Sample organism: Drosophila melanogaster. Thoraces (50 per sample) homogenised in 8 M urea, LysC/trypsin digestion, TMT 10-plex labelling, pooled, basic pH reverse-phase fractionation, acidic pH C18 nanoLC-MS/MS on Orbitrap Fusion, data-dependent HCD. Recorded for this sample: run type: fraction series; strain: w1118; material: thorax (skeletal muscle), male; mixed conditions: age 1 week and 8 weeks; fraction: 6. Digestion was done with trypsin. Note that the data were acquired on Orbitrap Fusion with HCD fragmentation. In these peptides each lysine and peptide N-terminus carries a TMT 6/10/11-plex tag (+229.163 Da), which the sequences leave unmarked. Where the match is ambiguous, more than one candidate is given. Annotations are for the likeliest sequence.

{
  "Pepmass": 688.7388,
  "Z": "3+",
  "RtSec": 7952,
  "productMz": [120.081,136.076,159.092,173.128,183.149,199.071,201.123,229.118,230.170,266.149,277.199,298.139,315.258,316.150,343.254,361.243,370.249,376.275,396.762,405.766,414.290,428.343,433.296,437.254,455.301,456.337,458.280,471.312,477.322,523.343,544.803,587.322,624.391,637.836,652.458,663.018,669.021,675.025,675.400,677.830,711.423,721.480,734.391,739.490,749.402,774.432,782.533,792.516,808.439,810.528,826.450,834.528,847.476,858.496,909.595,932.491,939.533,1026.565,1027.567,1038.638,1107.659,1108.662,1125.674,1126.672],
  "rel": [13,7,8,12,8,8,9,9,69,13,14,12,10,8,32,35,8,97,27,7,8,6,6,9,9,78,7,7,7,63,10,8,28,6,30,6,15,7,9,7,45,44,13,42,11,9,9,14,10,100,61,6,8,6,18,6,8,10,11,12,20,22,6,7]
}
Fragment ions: 376.275 [y1 +K], 523.343 [y2 +F], 624.391 [y3 +T], 711.423 [y4 +S], 826.450 [y5 +D], 939.533 [y6 +I], 1026.565 [y7 +S], 343.254 [b1 +L], 456.337 [b2 +L], 652.458 [b4 +PV], 739.490 [b5 +S], 810.528 [b6 +A], 909.595 [b7 +V], 1038.638 [b8 +E], 1125.674 [b9 +S], 808.439 [y5-H2O], 721.480 [b5-H2O], 792.516 [b6-H2O], 1107.659 [b9-H2O], 315.258 [a1], 428.343 [a2], 782.533 [a6], 173.128 [int(SI-CO)], 201.123 [int(SI)], 229.118 [int(VE)], 298.139 [int(VES-H2O)], 316.150 [int(VES)], 120.081 [F immonium], 230.170 [intact tag], 1027.567 [y7+i], 1108.662 [b9-H2O+i], 1126.672 [b9+i]
Match: LLPVSAVESIDSTFK
Certainty: near certain
Also possible: none
Calculated mass: 2063.1920 Da; Mass error: +1.2 ppm; Intensity explained: 74%; Backbone bonds with an ion: 13 of 14; Protein: Titin (sls, Q9I7U4); Protein positions: 8915-8929; Taxon: Drosophila melanogaster; Neutral mass: 2063.195 Da; Residues whose order the peaks leave open: P3-V4